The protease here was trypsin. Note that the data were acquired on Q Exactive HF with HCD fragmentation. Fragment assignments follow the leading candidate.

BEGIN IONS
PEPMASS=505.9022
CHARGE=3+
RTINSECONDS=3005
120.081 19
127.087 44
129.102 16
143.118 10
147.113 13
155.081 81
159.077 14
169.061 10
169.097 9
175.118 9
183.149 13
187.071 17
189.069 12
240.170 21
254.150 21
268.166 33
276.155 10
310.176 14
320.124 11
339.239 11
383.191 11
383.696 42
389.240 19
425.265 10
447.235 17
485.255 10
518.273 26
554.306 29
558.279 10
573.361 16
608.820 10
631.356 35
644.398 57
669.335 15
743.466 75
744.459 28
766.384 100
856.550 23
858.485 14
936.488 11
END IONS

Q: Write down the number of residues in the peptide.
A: It has 13 residues.

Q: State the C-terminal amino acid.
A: Arginine [R].

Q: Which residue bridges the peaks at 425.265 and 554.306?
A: The gap is 129.041, which matches glutamate (E), residue mass 129.043.

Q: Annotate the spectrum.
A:
175.12 y(1)
425.27 y(3)
554.31 y(4)
669.34 y(5)
766.38 y(6)
383.70 y(6)(2+)
936.49 y(8)
189.07 b(2)
320.12 int(DFG)
383.19 int(GIPD)
120.08 imm. F

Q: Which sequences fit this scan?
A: MGEDFGIPDEHIR
Estimated probability: 0.99
Likely co-fragmented peptide: GPIVAAILEK/2 at m/z 505.82, with y(1) 147.11, b(2) 155.08, b(3) 268.17, y(2) 276.16, y(3) 389.24, y(5) 573.36, y(6) 644.40, y(7) 743.47, y(8) 856.55